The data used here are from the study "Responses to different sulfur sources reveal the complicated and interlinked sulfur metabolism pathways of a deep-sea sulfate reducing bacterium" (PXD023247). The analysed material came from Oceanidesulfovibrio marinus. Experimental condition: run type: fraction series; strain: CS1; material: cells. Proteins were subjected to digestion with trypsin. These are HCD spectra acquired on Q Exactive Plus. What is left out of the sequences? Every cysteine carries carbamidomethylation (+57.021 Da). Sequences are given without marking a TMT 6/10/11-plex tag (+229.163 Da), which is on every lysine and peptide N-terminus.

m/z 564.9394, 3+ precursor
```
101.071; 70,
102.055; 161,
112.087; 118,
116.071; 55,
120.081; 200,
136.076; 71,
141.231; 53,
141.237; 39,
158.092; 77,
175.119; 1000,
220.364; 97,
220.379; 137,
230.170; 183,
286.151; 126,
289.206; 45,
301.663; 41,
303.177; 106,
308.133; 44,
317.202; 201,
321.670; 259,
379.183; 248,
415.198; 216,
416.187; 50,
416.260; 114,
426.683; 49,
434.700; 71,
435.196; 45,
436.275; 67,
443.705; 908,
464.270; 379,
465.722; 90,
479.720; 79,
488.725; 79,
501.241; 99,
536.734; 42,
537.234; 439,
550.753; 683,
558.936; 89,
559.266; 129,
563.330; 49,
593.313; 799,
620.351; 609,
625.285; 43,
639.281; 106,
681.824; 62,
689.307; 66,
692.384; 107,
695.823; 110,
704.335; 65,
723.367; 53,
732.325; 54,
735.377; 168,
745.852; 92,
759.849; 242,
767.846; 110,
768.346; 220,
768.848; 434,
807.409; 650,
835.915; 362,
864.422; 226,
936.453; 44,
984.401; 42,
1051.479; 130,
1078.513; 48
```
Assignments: 175.119 = y1 +R; 303.177 = y2 +Q; 416.260 = y3 +L; 563.330 = y4 +F; 620.351 = y5 +G; 379.183 = y6^2 +D[Cation:Na]; 443.705 = y7^2 +E; 550.753 = y9^2 +VD; 317.202 = b1 +S; 464.270 = b2 +F; 593.313 = b3 +E; 692.384 = b4 +V; 807.409 = b5 +D; 936.453 = b6 +E; 158.092 = y1-NH3; 286.151 = y2-NH3; 434.700 = y7-H2O^2; 435.196 = y7-NH3^2; 984.401 = y8-NH3; 289.206 = a1; 436.275 = a2; 558.936 = prec-H2O^3; 559.266 = prec-NH3^3; 101.071 = imm. Q; 102.055 = imm. E; 112.087 = imm. R-NH3; 120.081 = imm. F; 230.170 = whole tag
Candidates, best first:
1) SFEVDEDGFLQR, carrying a sodium ion in place of a proton (+21.982 Da) at an undetermined site, fairly confident
Source protein: Sulfite reductase (tusE, A0A6P1ZFL0) | Organism: Oceanidesulfovibrio marinus